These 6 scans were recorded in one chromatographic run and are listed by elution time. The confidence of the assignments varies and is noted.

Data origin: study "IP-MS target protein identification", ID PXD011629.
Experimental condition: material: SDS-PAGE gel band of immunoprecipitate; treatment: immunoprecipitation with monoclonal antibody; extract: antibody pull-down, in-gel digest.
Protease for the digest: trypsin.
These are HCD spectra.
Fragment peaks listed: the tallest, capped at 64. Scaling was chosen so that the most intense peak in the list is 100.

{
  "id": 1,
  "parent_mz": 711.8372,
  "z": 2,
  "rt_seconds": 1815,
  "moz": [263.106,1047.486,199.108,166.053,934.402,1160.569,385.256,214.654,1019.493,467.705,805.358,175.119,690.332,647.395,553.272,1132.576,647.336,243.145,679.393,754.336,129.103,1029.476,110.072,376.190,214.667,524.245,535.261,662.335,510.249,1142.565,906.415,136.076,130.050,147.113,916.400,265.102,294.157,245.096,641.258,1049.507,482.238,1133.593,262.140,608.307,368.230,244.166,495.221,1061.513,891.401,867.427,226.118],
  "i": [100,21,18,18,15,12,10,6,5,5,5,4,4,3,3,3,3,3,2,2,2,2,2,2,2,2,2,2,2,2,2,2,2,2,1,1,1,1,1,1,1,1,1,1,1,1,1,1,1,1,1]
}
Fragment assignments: 166.05 [y1], 263.11 [y2], 376.19 [y3], 294.16 [b3], 482.24 [b5], 553.27 [b6], 690.33 [b7], 805.36 [b8], 934.40 [b9], 467.71 [b9^2+], 1047.49 [b10], 524.25 [b10^2+], 1160.57 [b11], 199.11 [y2-CH4SO], 245.10 [y2-H2O], 535.26 [b6-H2O], 1029.48 [b10-H2O], 1142.57 [b11-H2O], 129.10 [a2], 662.34 [a7], 1019.49 [a10], 1132.58 [a11], 495.22 [internal HDEI], 110.07 [immonium H]
ID: VGHSTAHDEIIPM[+15.9949] - 0.99
PTMs: oxidation on M13; Molecular formula: C60H95N17O21S; Cleavages seen: 9 of 12; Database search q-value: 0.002; Source protein: Malectin (MLEC, Q14165); Location: 159-171; Protein's organism: Homo sapiens; Measured neutral mass: 1421.660 Da

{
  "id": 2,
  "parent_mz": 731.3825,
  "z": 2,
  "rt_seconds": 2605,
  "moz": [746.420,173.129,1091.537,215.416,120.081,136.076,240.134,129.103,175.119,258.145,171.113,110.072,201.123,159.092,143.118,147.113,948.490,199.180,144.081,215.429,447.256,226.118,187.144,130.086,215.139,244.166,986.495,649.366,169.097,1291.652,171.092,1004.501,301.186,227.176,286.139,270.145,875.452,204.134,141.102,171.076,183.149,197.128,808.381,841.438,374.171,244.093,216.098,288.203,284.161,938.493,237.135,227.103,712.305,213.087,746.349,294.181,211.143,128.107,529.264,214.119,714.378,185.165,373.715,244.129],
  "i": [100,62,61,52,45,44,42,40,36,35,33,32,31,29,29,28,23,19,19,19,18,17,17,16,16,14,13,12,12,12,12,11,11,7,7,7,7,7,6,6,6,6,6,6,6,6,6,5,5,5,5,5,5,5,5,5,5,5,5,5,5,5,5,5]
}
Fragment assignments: 175.12 [y1], 288.20 [y2], 649.37 [y5], 746.42 [y6], 373.72 [y6^2+], 1004.50 [y8], 1091.54 [y9], 1291.65 [y11], 171.11 [b2], 258.15 [b3], 986.50 [y8-H2O], 240.13 [b3-H2O], 143.12 [a2], 136.08 [immonium Y]
ID: AVSIST[+27.9949]EPPTYLR - 0.85; else another sequence or form - 0.15
PTMs: formylation on T6; Molecular formula: C65H104N16O22; Cleavages seen: 8 of 12; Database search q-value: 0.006; Source protein: SWI/SNF-related matrix-associated actin-dependent regulator of chromatin subfamily B member 1 (SMARCB1, Q12824); Location: 109-121; Protein's organism: Homo sapiens; Measured neutral mass: 1460.750 Da

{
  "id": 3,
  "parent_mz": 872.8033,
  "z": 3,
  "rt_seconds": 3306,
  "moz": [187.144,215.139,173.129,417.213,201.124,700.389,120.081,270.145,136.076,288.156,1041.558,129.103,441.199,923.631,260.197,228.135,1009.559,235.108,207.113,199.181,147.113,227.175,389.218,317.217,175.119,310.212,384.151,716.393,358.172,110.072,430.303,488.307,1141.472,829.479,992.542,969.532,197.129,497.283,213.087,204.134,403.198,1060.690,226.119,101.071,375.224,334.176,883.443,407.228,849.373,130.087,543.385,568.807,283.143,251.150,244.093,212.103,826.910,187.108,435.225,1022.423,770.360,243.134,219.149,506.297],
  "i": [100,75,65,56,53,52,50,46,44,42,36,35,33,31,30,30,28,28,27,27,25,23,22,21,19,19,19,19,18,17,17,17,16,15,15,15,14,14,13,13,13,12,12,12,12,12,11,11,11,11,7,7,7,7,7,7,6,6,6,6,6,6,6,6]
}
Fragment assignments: 147.11 [y1], 204.13 [y2], 317.22 [y3], 430.30 [y4], 543.39 [y5], 923.63 [y9], 1060.69 [y10], 1041.56 [y19^2+], 201.12 [b2], 288.16 [b3], 435.23 [b4], 129.10 [y1-H2O], 130.09 [y1-NH3], 187.11 [y2-NH3], 1009.56 [y19-CH4SO^2+], 270.15 [b3-H2O], 417.21 [b4-H2O], 173.13 [a2], 407.23 [a4], 334.18 [internal SFV], 384.15 [internal PGND], 110.07 [immonium H], 120.08 [immonium F]
ID: SLSFVPGNDFEM[+15.9949]SKHPGLLLILGK as its M+1 isotope - 0.85; else SLSFVP[+15.9949]GNDFEMSKHPGLLLILGK as its M+1 isotope - 0.05
PTMs: oxidation on M12; Molecular formula: C120H191N29O34S; Cleavages seen: 11 of 23; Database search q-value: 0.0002; Source protein: AT-rich interactive domain-containing protein 1A (ARID1A, O14497); Location: 1990-2013; Protein's organism: Homo sapiens; Measured neutral mass: 2615.388 Da (M+1 peak)

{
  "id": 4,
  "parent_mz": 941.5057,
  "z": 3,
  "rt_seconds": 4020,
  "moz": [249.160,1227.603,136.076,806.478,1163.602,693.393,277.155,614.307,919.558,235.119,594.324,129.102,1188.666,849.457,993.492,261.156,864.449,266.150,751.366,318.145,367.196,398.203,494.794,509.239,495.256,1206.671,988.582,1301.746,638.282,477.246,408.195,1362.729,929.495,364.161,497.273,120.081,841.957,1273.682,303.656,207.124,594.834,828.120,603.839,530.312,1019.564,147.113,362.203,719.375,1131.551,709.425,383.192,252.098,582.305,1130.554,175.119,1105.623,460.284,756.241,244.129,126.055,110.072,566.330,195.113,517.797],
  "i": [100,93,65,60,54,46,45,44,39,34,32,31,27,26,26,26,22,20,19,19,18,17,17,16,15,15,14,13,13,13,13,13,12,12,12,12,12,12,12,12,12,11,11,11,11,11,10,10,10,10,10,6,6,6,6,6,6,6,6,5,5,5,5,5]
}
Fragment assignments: 147.11 [y1], 261.16 [y2], 362.20 [y3], 509.24 [y4], 638.28 [y5], 751.37 [y6], 864.45 [y7], 993.49 [y8], 1130.55 [y9], 1227.60 [y10], 614.31 [y10^2+], 1273.68 [y23^2+], 849.46 [y23^3+], 277.16 [b2], 129.10 [y1-H2O], 244.13 [y2-NH3], 929.50 [y8-CH4SO], 1163.60 [y10-CH4SO], 582.31 [y10-CH4SO^2+], 249.16 [a2], 195.11 [internal PP], 207.12 [internal PH-CO], 235.12 [internal PH], 266.15 [internal PPA], 364.16 [internal PHE], 367.20 [internal PPAT], 398.20 [internal PATQ], 477.25 [internal LPHE], 495.26 [internal PPATQ], 497.27 [internal PATQV], 594.32 [internal PPATQV], 719.38 [internal PHEILE], 110.07 [immonium H], 136.08 [immonium Y]
ID: YLPPATQVVLIS[+27.9949]ATLPHEILEM[+15.9949]TNK - 0.20; else YLPPATQVVLISAT[+27.9949]LPHEILEM[+15.9949]TNK - 0.10; else YLPPAT[+27.9949]QVVLISATLPHEILEM[+15.9949]TNK - 0.05; else another sequence or form - 0.65
Measured neutral mass: 2821.495 Da

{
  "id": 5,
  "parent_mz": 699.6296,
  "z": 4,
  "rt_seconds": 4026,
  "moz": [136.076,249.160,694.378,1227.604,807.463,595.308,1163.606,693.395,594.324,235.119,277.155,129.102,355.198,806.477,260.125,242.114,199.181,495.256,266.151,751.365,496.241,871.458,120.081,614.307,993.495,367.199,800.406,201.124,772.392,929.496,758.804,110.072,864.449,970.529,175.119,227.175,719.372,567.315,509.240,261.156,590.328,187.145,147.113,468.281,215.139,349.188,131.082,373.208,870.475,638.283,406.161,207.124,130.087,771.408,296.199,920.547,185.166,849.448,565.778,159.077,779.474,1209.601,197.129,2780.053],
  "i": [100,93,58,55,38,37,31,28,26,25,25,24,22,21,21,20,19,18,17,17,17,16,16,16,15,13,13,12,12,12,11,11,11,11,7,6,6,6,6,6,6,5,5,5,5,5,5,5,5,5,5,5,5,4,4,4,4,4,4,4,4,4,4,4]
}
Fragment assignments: 147.11 [y1], 261.16 [y2], 131.08 [y2^2+], 509.24 [y4], 638.28 [y5], 751.37 [y6], 864.45 [y7], 993.50 [y8], 565.78 [y9^2+], 1227.60 [y10], 614.31 [y10^2+], 800.41 [y14^2+], 277.16 [b2], 772.39 [b7], 871.46 [b8], 970.53 [b9], 129.10 [y1-H2O], 130.09 [y1-NH3], 929.50 [y8-CH4SO], 1163.61 [y10-CH4SO], 1209.60 [y10-H2O], 249.16 [a2], 159.08 [internal SA], 187.15 [internal TL-CO], 197.13 [internal TL-H2O], 199.18 [internal LI-CO], 201.12 [internal IS], 207.12 [internal PH-CO], 215.14 [internal TL], 227.18 [internal LI], 235.12 [internal PH], 242.11 [internal SAT-H2O], 260.13 [internal SAT], 266.15 [internal PPA], 367.20 [internal PPAT], 373.21 [internal ISAT], 496.24 [internal PPATQ[+0.9840]], 590.33 [internal PHEIL], 595.31 [internal PPATQ[+0.9840]V], 719.37 [internal PHEILE], 110.07 [immonium H], 136.08 [immonium Y]
ID: YLPPATQ[+0.9840]VVLISATLPHEILEM[+15.9949]TNK - 0.80; else YLPPATQVVLISATLPHEILEM[+15.9949]TNK as its M+1 isotope - 0.10
Source protein: Eukaryotic initiation factor 4A-III (EIF4A3, P38919); Location: 207-231; Protein's organism: Homo sapiens; Measured neutral mass: 2794.489 Da

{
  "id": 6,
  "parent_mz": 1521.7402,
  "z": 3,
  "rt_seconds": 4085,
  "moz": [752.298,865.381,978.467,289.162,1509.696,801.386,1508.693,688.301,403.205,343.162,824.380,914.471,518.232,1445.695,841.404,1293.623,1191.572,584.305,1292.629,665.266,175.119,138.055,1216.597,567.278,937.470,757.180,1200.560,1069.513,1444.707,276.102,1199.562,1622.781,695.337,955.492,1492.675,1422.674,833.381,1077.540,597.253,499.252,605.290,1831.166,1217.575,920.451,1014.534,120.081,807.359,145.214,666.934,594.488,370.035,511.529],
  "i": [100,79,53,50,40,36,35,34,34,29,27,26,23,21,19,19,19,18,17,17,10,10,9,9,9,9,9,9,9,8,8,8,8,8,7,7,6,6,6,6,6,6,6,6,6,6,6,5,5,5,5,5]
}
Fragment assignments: 175.12 [y1], 289.16 [y2], 403.21 [y3], 518.23 [y4], 665.27 [y5], 752.30 [y6], 865.38 [y7], 1077.54 [y9], 688.30 [y6-CH4SO], 801.39 [y7-CH4SO], 120.08 [immonium F]
ID: VDSLTDEIKFFKC[+57.0215]LYEGEITQIQSHISDTSIVLSM[+15.9949]DNNR as its M+1 isotope - 0.60; else another sequence or form - 0.40
Measured neutral mass: 4562.199 Da (M+1 peak)